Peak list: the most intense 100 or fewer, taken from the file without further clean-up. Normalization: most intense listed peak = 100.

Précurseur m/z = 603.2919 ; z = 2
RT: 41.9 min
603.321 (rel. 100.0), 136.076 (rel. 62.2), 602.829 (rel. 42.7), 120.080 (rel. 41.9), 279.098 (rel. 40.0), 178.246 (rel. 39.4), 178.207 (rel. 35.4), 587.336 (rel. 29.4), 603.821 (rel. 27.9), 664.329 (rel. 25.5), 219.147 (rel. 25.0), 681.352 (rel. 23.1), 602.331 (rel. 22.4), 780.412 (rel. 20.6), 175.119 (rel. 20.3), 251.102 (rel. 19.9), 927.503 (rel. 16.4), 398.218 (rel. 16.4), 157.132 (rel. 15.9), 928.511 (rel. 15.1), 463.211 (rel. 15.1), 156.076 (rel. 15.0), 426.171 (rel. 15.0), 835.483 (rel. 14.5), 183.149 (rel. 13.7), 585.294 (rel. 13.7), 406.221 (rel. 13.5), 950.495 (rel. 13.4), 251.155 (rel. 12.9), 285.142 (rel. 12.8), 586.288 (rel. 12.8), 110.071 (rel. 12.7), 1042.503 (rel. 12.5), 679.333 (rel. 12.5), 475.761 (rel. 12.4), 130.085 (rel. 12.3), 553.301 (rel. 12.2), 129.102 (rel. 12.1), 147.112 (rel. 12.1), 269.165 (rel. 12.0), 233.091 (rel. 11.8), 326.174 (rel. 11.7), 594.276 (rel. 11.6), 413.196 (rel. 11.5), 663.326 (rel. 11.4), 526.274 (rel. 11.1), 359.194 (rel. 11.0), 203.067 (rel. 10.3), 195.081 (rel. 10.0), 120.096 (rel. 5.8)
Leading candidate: YDFVQFHLH [99%]
Modified residues: none
Chemical formula: C59H76N14O14
Calculated mass: 1204.5665 Da
Explained intensity: 39%
Backbone bonds with an ion: 8 of 8
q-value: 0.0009
Source protein: carbonic anhydrase (A0A075WWF4)
Neutral mass: 1204.569 Da
Cleavage: one end was not made by the enzyme
Residues the ladder does not order: none
Peak annotations:
imm(H): 110.071
imm(F): 120.080
imm(Y): 136.076
y1+: 156.076
a2+: 251.102
y2+: 269.165
b2+: 279.098
internal FHL: 398.218
y3+: 406.221
internal QFH: 413.196
b3+: 426.171
y4+: 553.301
precursor-H2O++: 594.276
y5-NH3+: 664.329
y5+: 681.352
y6+: 780.412
y7+: 927.503
y7+ isotope: 928.511
y8+: 1042.503

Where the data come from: The specimen is from Pyropia haitanensis. Recorded for this sample: material: thalli; treatment: desiccation to 5% relative water content. enzyme=trypsin. Run on Orbitrap Fusion Lumos, fragmented with HCD.